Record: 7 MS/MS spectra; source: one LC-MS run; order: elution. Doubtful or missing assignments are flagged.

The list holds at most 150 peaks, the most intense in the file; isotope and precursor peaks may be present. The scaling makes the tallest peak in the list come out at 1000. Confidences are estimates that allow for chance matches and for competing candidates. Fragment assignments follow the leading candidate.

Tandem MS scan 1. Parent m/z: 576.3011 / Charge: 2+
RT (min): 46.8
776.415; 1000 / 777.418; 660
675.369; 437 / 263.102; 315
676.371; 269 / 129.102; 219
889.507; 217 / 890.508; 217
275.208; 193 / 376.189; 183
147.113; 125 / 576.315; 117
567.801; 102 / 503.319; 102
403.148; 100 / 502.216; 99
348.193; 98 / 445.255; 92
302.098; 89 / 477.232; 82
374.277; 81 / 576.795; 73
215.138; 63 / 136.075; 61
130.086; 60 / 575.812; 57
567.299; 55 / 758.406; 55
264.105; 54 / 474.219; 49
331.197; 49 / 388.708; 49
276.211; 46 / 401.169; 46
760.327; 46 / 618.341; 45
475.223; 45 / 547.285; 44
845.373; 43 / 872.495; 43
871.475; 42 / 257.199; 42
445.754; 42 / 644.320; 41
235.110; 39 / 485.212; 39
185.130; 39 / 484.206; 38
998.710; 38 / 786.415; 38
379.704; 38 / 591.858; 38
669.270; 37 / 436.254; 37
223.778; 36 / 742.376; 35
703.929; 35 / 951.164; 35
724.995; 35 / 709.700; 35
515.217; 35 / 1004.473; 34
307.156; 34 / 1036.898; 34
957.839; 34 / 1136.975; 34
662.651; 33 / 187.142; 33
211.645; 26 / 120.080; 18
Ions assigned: 147.113 y1 +K | 275.208 y2 +K | 374.277 y3 +V | 503.319 y4 +E | 618.341 y5 +D | 675.369 y6 +G | 776.415 y7 +T | 388.708 y7²⁺ | 889.507 y8 +L | 445.255 y8²⁺ | 263.102 b2 +(fo)-YA | 376.189 b3 +L | 477.232 b4 +T | 129.102 y1-H2O | 130.086 y1-NH3 | 257.199 y2-H2O | 758.406 y7-H2O | 379.704 y7-H2O²⁺ | 436.254 y8-H2O²⁺ | 760.327 b7-H2O | 235.110 a2 | 348.193 a3 | 567.299 prec-H2O²⁺ | 185.130 int AL | 187.142 int LT-CO | 215.138 int LT | 302.098 int GDE | 401.169 int GDEV | 403.148 int TGDE | 136.075 imm. Y | 264.105 b2 13C | 276.211 y2 13C | 445.754 y8²⁺ 13C | 676.371 y6 13C | 777.418 y7 13C | 890.508 y8 13C
Proposed sequence: (fo)-YALTGDEVKK
Posterior probability: 85%
Elemental formula: C51H82N12O18; Theoretical neutral mass: 1150.5870 Da; Intensity explained: 78%; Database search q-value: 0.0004

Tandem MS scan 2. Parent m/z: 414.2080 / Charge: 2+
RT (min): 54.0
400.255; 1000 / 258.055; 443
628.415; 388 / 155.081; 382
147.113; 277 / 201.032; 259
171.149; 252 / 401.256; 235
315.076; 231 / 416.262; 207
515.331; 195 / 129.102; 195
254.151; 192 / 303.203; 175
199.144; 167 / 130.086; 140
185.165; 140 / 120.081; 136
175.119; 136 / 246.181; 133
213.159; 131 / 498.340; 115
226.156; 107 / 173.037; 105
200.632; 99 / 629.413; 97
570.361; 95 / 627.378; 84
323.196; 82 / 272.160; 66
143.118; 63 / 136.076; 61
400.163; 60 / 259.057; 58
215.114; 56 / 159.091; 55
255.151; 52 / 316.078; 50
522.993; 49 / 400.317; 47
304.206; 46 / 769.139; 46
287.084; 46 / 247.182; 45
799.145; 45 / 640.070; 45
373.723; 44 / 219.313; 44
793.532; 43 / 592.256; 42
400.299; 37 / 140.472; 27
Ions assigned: 147.113 y1 +K | 246.181 y2 +V | 303.203 y3 +G | 400.255 y4 +P | 200.632 y4²⁺ | 570.361 y6 +GL | 627.378 y7 +G | 201.032 b2 +C(pyrocam)G | 258.055 b3 +G | 315.076 b4 +G | 129.102 y1-H2O | 130.086 y1-NH3 | 173.037 a2 | 155.081 int PG | 254.151 int PGV | 247.182 y2 13C | 259.057 b3 13C | 304.206 y3 13C | 316.078 b4 13C | 401.256 y4 13C
Proposed sequence: C(pyrocam)GGGLPGVK
Posterior probability: 75%

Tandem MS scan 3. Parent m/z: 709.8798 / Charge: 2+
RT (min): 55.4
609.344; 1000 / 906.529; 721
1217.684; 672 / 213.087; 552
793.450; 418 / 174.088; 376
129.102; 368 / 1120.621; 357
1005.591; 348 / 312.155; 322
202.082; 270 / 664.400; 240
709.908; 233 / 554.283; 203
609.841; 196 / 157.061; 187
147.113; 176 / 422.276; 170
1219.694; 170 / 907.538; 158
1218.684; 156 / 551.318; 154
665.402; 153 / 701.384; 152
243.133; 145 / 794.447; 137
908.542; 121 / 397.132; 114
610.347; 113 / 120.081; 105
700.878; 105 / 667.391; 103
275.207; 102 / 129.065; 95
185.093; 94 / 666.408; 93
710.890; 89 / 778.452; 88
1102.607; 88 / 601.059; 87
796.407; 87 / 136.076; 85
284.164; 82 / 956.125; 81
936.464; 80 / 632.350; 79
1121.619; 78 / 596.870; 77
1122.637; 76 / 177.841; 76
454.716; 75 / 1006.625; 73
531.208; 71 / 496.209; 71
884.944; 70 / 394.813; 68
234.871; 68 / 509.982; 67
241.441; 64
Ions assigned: 147.113 y1 +K | 275.207 y2 +K | 422.276 y3 +F | 551.318 y4 +E | 664.400 y5 +I | 793.450 y6 +E | 906.529 y7 +L | 1005.591 y8 +V | 1120.621 y9 +D | 1217.684 y10 +P | 609.344 y10²⁺ | 202.082 b2 +NS | 129.102 y1-H2O | 1102.607 y9-H2O | 397.132 b4-NH3 | 496.209 b5-NH3 | 174.088 a2 | 700.878 prec-H2O²⁺ | 185.093 int SP | 213.087 int PD | 243.133 int LE | 312.155 int PDV | 554.283 int PDVLE | 120.081 imm. F | 609.841 y10²⁺ 13C | 610.347 y10²⁺ 13C2 | 665.402 y5 13C | 666.408 y5 13C2 | 701.384 prec-H2O²⁺ 13C | 794.447 y6 13C | 907.538 y7 13C | 908.542 y7 13C2 | 1121.619 y9 13C | 1218.684 y10 13C | 1219.694 y10 13C2
Proposed sequence: NSPDVLEIEFKK
Posterior probability: 99%
Elemental formula: C64H103N15O21; Theoretical neutral mass: 1417.7453 Da; Intensity explained: 80%; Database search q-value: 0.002; Protein: Argininosuccinate synthase (Ass1, P16460); Cleavage: one end was not made by the enzyme

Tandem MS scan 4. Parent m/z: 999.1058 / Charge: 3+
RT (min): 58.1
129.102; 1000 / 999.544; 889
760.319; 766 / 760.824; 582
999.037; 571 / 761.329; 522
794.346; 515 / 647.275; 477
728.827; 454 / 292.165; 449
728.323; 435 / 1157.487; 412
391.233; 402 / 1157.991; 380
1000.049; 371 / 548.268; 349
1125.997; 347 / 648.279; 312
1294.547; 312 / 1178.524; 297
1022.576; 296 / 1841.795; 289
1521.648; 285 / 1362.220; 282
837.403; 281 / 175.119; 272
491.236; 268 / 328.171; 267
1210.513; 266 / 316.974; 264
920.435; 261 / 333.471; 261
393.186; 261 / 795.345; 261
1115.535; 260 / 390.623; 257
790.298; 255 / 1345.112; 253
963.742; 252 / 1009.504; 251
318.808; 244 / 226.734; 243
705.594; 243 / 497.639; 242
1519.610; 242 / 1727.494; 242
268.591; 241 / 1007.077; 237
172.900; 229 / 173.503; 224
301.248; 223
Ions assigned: 175.119 y1 +R | 837.403 y6 | 1178.524 y9 +GHM(ox) | 647.275 y10²⁺ +N(deam) | 760.319 y12²⁺ +PE | 292.165 b2 +YK | 391.233 b3 +V | 1210.513 b20²⁺ | 920.435 y7-CH4SO | 728.323 y12-CH4SO²⁺ | 328.171 int PVM | 491.236 int YPVM | 728.827 y12-CH4SO²⁺ 13C | 760.824 y12²⁺ 13C | 761.329 y12²⁺ 13C2
Proposed sequence: YKVEYPVMYSTDPEN(deam)GHM(ox)FNC(cam)IQR
Posterior probability: 85%
Elemental formula: C131H191N33O42S3; Theoretical neutral mass: 2994.2987 Da; Intensity explained: 34%; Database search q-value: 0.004; Protein: Glutathione S-transferase 3, mitochondrial (Mgst3, Q9CPU4)

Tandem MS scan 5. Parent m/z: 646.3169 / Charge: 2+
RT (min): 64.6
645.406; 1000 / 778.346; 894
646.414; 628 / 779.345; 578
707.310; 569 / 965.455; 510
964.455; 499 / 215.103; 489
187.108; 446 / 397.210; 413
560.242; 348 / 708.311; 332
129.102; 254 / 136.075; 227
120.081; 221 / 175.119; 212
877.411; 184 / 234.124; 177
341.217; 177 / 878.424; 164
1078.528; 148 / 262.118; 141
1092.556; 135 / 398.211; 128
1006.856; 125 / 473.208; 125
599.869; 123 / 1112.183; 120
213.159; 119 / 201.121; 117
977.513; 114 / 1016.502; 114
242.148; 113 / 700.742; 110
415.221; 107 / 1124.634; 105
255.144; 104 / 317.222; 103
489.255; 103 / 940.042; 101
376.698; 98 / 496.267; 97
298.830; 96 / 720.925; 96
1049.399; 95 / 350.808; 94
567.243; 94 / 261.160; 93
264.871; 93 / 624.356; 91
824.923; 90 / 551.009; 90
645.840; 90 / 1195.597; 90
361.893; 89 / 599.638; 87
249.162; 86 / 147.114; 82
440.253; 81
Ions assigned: 175.119 y1 +R | 473.208 y4 +SD(-h2o)N | 560.242 y5 +S | 707.310 y6 +F | 778.346 y7 +A | 877.411 y8 +V | 964.455 y9 +S | 215.103 b2 +DV | 415.221 b4 +LS | 397.210 b4-H2O | 187.108 a2 | 201.121 int LS | 213.159 int VL | 120.081 imm. F | 398.211 b4-H2O 13C | 708.311 y6 13C | 779.345 y7 13C | 965.455 y9 13C
Proposed sequence: DVLSVAFSSD(-h2o)NR
Posterior probability: 80%
Close rivals: DVLSVAFSS(-h2o)DNR (5%)
The doubt is over which residue is modified.
Protein: Small ribosomal subunit protein RACK1 (Rack1, P68040)

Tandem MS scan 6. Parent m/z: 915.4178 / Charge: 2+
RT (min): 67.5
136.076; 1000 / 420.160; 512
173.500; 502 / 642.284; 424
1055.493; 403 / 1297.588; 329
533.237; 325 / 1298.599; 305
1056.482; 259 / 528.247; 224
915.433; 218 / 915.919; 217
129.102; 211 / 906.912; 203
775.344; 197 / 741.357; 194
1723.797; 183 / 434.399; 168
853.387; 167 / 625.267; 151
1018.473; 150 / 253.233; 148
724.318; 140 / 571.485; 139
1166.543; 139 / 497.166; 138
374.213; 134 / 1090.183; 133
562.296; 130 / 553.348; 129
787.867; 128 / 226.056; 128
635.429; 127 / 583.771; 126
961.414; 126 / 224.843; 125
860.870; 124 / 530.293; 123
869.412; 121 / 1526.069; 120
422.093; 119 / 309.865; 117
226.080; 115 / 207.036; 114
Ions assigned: 528.247 y4 | 642.284 y5 +N | 741.357 y6 +V | 869.412 y7 +Q | 1055.493 y8 +W | 1297.588 y10 +NQ | 420.160 b3 +C(pyrocam)IY | 533.237 b4 +I | 775.344 b6 +NQ | 961.414 b7 +W | 129.102 y1-H2O | 625.267 y5-NH3 | 724.318 y6-NH3 | 583.771 y9-NH3²⁺ | 906.912 prec-NH3²⁺ | 136.076 imm. Y | 1298.599 y10 13C
Proposed sequence: C(pyrocam)IYINQWQVNHDEK
Posterior probability: 70%

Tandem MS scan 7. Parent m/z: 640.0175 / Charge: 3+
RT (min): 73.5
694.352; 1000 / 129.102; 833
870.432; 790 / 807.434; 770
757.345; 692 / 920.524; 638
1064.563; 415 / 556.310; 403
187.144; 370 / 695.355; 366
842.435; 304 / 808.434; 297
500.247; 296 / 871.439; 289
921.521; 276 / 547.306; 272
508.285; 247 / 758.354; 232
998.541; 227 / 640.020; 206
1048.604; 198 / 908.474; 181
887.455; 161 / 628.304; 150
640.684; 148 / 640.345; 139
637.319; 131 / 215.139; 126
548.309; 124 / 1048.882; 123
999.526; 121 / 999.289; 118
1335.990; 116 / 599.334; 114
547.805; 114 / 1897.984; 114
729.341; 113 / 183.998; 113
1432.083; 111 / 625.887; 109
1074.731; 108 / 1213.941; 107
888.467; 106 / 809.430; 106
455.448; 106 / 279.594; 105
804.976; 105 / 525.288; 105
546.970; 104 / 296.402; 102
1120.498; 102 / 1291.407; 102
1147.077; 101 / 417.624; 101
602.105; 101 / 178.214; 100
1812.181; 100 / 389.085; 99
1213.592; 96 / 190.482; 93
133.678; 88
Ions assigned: 508.285 y4 | 637.319 y5 +E | 694.352 y6 +G | 807.434 y7 +I | 920.524 y8 +L | 1048.604 y9 +K | 500.247 b4 | 628.304 b5 +Q | 757.345 b6 +E | 870.432 b7 +L | 998.541 b8 +K | 556.310 b9²⁺ +L | 547.306 b9-H2O²⁺ | 842.435 a7 | 640.020 prec³⁺ | 547.805 b9-H2O²⁺ 13C | 548.309 b9-H2O²⁺ 13C2 | 695.355 y6 13C | 758.354 b6 13C | 808.434 y7 13C | 871.439 b7 13C | 921.521 y8 13C
Proposed sequence: (fo)-SRLDQELKLIGEYGLR
Posterior probability: 65%
Close rivals: S(fo)RLDQELKLIGEYGLR (10%)
The doubt is over which residue is modified.

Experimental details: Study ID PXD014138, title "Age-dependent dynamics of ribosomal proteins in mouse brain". Taxonomy: Mus musculus. Sample conditions: strain: CD-1 IGS. Proteins were digested with trypsin. For these measurements the instrument was Orbitrap Fusion.